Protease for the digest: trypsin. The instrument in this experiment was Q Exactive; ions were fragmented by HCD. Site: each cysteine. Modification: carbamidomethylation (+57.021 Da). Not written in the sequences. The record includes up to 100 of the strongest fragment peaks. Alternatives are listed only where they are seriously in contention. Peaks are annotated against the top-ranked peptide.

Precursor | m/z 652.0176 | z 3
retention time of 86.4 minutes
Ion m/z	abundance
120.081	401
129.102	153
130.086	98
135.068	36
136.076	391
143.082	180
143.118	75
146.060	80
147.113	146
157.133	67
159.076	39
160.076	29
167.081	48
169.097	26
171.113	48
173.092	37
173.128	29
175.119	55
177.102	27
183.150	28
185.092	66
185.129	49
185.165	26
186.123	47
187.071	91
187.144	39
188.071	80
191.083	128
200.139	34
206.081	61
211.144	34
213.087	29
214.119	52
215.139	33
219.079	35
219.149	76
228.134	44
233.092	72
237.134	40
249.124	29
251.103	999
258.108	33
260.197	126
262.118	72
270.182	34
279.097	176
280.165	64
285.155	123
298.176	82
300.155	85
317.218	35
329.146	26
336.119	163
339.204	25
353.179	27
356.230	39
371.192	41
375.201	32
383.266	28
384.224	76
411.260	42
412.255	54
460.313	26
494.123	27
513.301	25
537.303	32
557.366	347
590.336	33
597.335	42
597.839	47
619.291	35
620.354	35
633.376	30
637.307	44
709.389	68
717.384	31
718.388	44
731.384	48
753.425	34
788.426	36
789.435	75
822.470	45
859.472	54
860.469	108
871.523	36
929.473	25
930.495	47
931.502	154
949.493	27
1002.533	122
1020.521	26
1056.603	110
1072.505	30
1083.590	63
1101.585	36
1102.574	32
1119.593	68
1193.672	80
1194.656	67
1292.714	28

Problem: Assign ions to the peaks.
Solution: 147.113 (y1 +K) | 260.197 (y2 +I) | 187.144 (y3^2 +I) | 460.313 (y4 +S) | 557.366 (y5 +P) | 871.523 (y8 +NTV) | 1056.603 (y10 +GQ) | 1193.672 (y11 +H) | 597.335 (y11^2) | 753.425 (y14^2 +NVV) | 279.097 (b2 +DY) | 336.119 (b3 +G) | 129.102 (y1-18) | 130.086 (y1-17) | 270.182 (y5-18^2) | 251.103 (a2) | 280.165 (int(TVP-18)) | 285.155 (int(GLN)) | 298.176 (int(TVP)) | 384.224 (int(GLNV)) | 411.260 (int(PSII)) | 136.076 (imm. Y) | 597.839 (y11^2 M+1)

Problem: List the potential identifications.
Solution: DYGLNVVHGQNTVPSIIK
Match confidence: confident, 99%
Other contenders: none